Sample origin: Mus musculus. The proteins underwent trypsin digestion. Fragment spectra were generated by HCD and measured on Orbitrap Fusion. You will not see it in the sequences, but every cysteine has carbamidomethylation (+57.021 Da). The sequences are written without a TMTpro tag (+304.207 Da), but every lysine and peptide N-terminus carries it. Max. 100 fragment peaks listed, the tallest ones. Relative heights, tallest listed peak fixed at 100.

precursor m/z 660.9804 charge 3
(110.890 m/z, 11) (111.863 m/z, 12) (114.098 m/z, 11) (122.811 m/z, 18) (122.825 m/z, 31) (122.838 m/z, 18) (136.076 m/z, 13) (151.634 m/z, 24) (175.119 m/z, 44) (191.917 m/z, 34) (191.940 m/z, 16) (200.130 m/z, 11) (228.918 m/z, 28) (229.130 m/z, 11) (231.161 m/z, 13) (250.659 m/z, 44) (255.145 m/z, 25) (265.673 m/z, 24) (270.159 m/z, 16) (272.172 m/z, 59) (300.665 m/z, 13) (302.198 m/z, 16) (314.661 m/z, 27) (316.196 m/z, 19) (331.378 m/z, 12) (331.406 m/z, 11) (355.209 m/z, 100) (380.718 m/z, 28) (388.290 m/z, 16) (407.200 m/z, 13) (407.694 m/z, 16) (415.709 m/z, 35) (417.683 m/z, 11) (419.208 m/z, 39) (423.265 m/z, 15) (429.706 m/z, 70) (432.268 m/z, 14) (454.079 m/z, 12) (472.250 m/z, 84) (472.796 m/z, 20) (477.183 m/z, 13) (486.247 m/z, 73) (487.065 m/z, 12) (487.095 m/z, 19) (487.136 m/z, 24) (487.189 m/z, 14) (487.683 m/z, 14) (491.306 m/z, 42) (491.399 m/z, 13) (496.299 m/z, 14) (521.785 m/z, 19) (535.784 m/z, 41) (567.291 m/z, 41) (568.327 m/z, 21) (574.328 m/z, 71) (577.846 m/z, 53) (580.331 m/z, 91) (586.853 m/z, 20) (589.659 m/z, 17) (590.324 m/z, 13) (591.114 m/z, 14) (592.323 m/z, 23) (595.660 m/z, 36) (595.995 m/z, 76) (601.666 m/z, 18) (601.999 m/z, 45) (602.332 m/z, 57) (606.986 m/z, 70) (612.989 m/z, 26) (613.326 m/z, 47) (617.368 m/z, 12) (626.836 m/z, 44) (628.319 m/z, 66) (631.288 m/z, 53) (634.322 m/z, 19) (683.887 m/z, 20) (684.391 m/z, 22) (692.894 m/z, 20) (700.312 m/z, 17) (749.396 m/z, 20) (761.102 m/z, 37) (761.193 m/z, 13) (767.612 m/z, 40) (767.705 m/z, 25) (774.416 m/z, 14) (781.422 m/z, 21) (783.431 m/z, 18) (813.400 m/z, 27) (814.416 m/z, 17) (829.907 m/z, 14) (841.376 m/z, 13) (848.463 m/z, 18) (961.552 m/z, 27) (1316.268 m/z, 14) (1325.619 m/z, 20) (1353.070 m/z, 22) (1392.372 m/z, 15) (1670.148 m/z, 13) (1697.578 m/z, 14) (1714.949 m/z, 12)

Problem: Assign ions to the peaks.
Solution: 175.119 is y1, 231.161 is b1 2+, 255.145 is y2-NH3, 265.673 is b2-H3PO4 2+, 272.172 is y2, 314.661 is b2 2+, 316.196 is b3-H3PO4 2+, 355.209 is y3-CH4SO, 380.718 is b4-H3PO4 2+, 407.200 is y7-H3PO4 2+, 419.208 is y3, 429.706 is b4 2+, 486.247 is b5 2+, 535.784 is b6 2+, 567.291 is y5-CH4SO, 592.323 is b7 2+, 626.836 is b8-H3PO4 2+, 628.319 is b2, 631.288 is y5, 700.312 is y6-H3PO4, 813.400 is y7-H3PO4, 841.376 is b4-NH3

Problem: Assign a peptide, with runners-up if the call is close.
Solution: RS[+79.9663]TELVLS[+79.9663]PDM[+15.9949]PR 95%

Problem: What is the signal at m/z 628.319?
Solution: For m/z 628.319, the assignment is b2: the first 2 residues (RS), charge 1+.

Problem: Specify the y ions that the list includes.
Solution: y1, y2, y3 and y5.

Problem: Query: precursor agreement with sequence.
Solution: The deviation from the calculated m/z of 660.9777 is +4.1 ppm.